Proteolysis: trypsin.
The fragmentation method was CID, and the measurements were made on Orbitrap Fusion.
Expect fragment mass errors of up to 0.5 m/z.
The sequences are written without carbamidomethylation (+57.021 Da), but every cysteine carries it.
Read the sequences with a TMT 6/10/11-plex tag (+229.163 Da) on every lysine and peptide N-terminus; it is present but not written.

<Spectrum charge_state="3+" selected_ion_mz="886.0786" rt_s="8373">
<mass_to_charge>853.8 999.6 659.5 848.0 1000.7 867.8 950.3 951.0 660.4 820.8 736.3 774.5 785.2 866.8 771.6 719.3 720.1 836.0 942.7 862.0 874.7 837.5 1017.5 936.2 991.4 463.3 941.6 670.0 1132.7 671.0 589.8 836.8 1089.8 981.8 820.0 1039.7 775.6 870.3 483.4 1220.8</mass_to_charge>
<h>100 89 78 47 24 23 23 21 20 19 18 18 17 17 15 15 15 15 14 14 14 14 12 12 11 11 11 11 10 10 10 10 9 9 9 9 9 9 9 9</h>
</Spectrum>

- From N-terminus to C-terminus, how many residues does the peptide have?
  Length: 19 residues.

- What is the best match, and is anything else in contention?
  AVS(ph)MHEVNMEMAENDPVSK
Est. probability: 0.99
Also possible: n/a

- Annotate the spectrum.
  - y(2), 463.3
- y(4), 659.5
- y(4) iso1, 660.4
- b(10) 2+, 719.3
- b(12)-H3PO4 2+, 771.6
- y(5), 774.5
- y(5) iso1, 775.6
- b(11) 2+, 785.2
- b(12) 2+, 820.8
- b(13)-H3PO4 2+, 836.0
- p-H3PO4 3+, 853.8
- b(15) 2+, 999.6
- y(7), 1017.5

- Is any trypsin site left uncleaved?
  Zero missed sites.

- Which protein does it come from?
  Sodium/calcium exchanger 1 (Slc8a1, P70414), residues 387 to 405; it is shared, with other genes numbering 1.

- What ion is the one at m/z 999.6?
  Ion: b(15) 2+. m/z: 999.6. Corresponds to the first 15 residues (AVSMHEVNMEMAEND), charge 2+.

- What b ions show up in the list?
  b10, b11, b12 and b15.